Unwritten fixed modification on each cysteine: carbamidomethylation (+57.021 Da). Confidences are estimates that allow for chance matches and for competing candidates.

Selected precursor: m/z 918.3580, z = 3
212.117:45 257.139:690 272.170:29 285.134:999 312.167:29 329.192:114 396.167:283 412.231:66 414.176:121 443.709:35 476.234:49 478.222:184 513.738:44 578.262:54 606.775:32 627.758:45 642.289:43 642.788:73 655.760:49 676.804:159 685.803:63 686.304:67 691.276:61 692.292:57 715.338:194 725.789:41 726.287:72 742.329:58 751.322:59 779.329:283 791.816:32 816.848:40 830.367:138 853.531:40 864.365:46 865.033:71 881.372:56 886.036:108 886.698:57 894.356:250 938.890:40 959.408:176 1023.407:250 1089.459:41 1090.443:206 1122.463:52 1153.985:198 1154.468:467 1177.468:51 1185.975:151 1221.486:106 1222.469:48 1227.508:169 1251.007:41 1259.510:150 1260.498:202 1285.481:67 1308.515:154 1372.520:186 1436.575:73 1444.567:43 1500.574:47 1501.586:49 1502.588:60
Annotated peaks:
272.170  y2 +PR
329.192  y3 +G
476.234  y4 +M[Oxidation]
692.292  y6 +SE
779.329  y7 +S
894.356  y8 +D
1023.407  y9 +E
1285.481  y11 +MM
1372.520  y12 +S
1500.574  y14 +GA
1308.515  y24++
285.134  b2 +HF
414.176  b3 +E
443.709  b8++
655.760  b12++
691.276  b13++ +A
312.167  y3-NH3
412.231  y4-CH4SO
715.338  y7-CH4SO
830.367  y8-CH4SO
959.408  y9-CH4SO
1221.486  y11-CH4SO
1436.575  y14-CH4SO
1185.975  y23-H3PO4++
1259.510  y24-H3PO4++
396.167  b3-H2O
478.222  b9-H3PO4++
513.738  b10-H3PO4++
578.262  b11-H3PO4++
606.775  b12-H3PO4++
642.289  b13-H3PO4++
685.803  b14-H3PO4++
725.789  b14-H2O++
726.287  b14-NH3++
751.322  b15-H3PO4++
816.848  b16-H3PO4++
881.372  b17-H3PO4++
938.890  b18-H3PO4++
1090.443  b21-H3PO4++
257.139  a2
686.304  b14-H3PO4++ isotope
1222.469  y11-CH4SO isotope
1501.586  y14 isotope
1502.588  y14 2nd isotope
Call: HFESTGRAS[Phospho]AEGASMMEDSSEM[Oxidation]GPR (prob. 75%); HFES[Phospho]TGRASAEGASMMEDSSEM[Oxidation]GPR (prob. 20%)

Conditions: Organism of origin: Xenopus tropicalis. Sample details: material: whole embryo lysate, soluble fraction; genotype: mink1 crispant; treatment: Cas9 with mink1 sgRNA injection; time: stage 10. Run on LTQ Orbitrap Elite.